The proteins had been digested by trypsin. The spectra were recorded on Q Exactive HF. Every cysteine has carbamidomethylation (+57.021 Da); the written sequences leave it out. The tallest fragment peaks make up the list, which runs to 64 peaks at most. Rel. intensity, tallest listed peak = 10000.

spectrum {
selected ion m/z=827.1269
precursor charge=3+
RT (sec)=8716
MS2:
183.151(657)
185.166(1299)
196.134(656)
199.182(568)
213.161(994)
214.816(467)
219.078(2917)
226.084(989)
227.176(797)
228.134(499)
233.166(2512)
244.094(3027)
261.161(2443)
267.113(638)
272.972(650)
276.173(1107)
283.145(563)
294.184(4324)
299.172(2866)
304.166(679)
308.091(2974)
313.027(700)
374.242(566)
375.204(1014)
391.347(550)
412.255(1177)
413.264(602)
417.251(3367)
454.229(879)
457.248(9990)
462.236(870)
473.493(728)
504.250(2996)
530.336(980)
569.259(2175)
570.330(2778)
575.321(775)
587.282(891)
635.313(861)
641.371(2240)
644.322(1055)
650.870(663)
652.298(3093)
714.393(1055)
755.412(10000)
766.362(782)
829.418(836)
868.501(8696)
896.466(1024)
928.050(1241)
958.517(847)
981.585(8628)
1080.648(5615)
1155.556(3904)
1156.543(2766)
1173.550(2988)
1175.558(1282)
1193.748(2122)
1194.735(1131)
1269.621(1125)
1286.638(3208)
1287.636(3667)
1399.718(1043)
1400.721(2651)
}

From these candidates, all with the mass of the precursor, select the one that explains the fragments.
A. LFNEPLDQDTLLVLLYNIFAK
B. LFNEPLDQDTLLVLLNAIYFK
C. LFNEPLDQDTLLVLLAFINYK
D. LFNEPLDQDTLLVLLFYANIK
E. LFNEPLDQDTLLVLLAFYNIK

Option B: LFNEPLDQDTLLVLLNAIYFK. b and y ions matched in the spectrum: 13 for A, 17 for B, 13 for C, 14 for D and 14 for E.

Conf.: near certain
Matched peaks: y2 = 294.18 | y3 = 457.25 | y4 = 570.33 | y5 = 641.37 | y6 = 755.41 | y7 = 868.50 | y8 = 981.59 | y9 = 1080.65 | y10 = 1193.75 | b2 = 261.16 | b3 = 375.20 | b4 = 504.25 | b6 = 714.39 | b7 = 829.42 | b10 = 1173.55 | b11 = 1286.64 | b12 = 1399.72 | y2-H2O = 276.17 | b10-H2O = 1155.56 | b10-NH3 = 1156.54 | b11-NH3 = 1269.62 | a2 = 233.17 | LV-CO internal = 185.17 | LL-CO internal = 199.18 | LV internal = 213.16 | NE-H2O internal = 226.08 | LL internal = 227.18 | NE internal = 244.09 | LNA internal = 299.17 | NAIY internal = 462.24 | PLDQD internal = 569.26 | b11 13C = 1287.64